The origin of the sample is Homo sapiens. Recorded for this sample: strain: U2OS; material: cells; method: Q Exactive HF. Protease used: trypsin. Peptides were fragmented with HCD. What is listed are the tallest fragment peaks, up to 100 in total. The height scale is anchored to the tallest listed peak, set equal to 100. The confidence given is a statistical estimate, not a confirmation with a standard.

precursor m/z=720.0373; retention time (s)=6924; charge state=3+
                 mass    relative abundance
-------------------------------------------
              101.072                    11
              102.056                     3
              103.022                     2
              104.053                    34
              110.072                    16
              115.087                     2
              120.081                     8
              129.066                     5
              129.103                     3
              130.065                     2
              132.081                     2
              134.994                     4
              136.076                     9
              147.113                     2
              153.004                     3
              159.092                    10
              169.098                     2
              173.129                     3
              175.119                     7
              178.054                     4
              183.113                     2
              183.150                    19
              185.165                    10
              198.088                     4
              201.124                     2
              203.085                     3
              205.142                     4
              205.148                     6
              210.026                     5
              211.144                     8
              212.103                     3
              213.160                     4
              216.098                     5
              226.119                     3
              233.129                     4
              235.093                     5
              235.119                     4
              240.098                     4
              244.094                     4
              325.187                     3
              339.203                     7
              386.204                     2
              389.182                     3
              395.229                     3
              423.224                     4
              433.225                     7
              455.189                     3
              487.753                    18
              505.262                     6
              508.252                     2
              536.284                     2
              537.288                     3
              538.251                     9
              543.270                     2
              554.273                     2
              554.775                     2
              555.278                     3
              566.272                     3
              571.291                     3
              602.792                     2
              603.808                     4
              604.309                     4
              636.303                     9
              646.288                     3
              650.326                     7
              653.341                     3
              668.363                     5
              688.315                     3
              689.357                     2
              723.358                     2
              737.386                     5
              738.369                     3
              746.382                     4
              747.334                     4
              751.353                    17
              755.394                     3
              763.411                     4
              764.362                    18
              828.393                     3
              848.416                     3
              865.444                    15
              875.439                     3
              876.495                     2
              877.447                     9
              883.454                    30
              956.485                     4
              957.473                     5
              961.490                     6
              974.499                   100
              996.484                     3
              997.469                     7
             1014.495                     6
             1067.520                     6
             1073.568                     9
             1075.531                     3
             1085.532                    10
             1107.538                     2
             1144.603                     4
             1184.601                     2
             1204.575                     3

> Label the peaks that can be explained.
{"101.072": "a1", "102.056": "immonium E", "104.053": "immonium M", "129.103": "y1-H2O", "147.113": "y1", "173.129": "int. LS-CO", "183.113": "int. LS-H2O", "183.150": "int. PI-CO", "198.088": "int. SQ-H2O", "201.124": "int. LS", "203.085": "int. MA", "211.144": "int. PI", "216.098": "int. SQ", "226.119": "b2", "339.203": "int. PIQ", "386.204": "y3-H2O", "423.224": "b4-NH3", "487.753": "y8++", "505.262": "y4", "537.288": "y9++", "538.251": "b5-NH3", "555.278": "b5", "571.291": "int. PIQMT", "636.303": "y5", "668.363": "b6", "737.386": "b7-H2O", "738.369": "b7-NH3", "747.334": "y6-NH3", "755.394": "b7", "764.362": "y6", "865.444": "b8-H2O", "877.447": "y7", "883.454": "b8", "956.485": "y8-H2O", "957.473": "y8-NH3", "974.499": "y8", "996.484": "b9-H2O", "997.469": "b9-NH3", "1014.495": "b9", "1067.520": "b10-H2O", "1073.568": "y9", "1085.532": "b10", "1144.603": "y10", "1184.601": "b11"}

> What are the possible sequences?
* QPTIDLSQMAVPIQMTQEK	99%

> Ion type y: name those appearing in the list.
y1, y4, y5, y6, y7, y8, y9 and y10.

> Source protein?
BRCA2-interacting transcriptional repressor EMSY (EMSY, Q7Z589), residues 797 to 815.

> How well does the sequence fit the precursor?
m/z (calc) = 720.0343; error = +4.2 ppm.

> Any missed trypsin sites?
Missed cleavages: none.